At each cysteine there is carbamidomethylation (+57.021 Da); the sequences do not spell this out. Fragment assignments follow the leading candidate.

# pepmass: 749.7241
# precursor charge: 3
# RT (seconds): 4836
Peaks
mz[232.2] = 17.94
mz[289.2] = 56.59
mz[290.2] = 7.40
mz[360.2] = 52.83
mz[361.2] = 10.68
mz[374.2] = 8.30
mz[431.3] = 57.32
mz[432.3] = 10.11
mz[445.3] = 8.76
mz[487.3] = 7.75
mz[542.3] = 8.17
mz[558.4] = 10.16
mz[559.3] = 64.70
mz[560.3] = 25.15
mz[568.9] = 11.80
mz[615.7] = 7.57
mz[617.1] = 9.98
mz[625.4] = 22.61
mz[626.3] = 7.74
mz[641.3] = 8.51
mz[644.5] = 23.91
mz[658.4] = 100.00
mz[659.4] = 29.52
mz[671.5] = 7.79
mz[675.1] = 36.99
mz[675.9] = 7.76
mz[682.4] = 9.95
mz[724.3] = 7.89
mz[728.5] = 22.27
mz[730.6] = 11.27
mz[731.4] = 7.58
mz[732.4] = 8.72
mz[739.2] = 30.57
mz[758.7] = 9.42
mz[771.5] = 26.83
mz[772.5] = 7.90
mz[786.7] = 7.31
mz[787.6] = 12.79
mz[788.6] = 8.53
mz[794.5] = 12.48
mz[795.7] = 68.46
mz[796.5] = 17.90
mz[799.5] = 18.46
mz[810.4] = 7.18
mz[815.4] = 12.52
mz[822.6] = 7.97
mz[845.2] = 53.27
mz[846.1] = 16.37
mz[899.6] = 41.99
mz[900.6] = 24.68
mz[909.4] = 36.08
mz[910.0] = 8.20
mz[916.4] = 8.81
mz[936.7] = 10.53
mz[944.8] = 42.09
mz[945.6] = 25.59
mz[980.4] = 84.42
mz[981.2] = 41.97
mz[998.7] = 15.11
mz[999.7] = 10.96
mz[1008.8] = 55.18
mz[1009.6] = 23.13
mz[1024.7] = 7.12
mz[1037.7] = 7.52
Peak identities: 232.2 y2, 289.2 y3, 360.2 y4, 431.3 y5, 559.3 y6, 658.4 y7, 771.5 y8, 899.6 y9, 998.7 y10, 568.9 b10++, 675.1 b12++, 739.2 b13++, 795.7 b14++, 845.2 b15++, 909.4 b16++, 944.8 b17++, 980.4 b18++, 1008.8 b19++, 542.3 y6-NH3, 625.4 b11++ or y18+++, 361.2 y4 isotope, 432.3 y5 isotope, 560.3 y6 isotope, 659.4 y7 isotope, 772.5 y8 isotope, 900.6 y9 isotope, 999.7 y10 isotope
First choice: DQMPHEVLDALVQLVQAAGGR
Estimated probability: 99%
PTMs: none
Formula: C96H159N29O31S
Calculated monoisotopic mass: 2246.1478 Da
Explained intensity: 69%
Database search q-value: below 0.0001
Observed mass: 2246.150 Da
Residues the ladder does not order: D1-A10, G20-R21

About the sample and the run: Derived from Cutibacterium granulosum DSM 20700. The sample was digested using trypsin. Fragmentation was carried out by CID, with Orbitrap Fusion Lumos as the instrument. MS2 resolution: low (0.5 m/z tolerance).